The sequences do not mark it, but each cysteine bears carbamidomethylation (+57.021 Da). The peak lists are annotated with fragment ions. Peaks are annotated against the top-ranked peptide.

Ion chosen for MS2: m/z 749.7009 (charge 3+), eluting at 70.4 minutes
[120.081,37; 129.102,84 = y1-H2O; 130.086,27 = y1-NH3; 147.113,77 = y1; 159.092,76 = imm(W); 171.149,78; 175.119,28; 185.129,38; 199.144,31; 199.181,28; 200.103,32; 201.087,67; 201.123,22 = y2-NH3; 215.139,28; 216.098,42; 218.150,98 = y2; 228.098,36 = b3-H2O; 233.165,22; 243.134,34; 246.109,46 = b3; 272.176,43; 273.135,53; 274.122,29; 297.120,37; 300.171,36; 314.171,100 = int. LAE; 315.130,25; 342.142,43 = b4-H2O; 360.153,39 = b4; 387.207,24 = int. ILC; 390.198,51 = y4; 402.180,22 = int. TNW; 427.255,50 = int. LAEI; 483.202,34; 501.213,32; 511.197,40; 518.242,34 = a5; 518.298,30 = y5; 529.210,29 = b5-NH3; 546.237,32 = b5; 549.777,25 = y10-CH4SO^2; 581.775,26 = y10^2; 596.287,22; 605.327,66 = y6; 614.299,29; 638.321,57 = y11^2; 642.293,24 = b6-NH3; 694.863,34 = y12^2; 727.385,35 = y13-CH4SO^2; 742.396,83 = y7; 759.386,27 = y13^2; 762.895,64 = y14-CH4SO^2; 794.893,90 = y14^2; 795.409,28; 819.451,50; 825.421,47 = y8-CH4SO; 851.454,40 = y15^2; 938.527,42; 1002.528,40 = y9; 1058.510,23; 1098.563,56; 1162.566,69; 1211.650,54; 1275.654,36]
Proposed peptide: SGTNWLAEILCLM[+15.9949]HSKGDAK
Assignment confidence: 0.99
Alternatives: none
Monoisotopic mass: 2246.0824 Da
Mass error: -0.7 ppm
Share of listed intensity explained: 57%
Protein's organism: Homo sapiens

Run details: In terms of species, the sample is from Homo sapiens. enzyme=trypsin. The peptide ions were fragmented by HCD.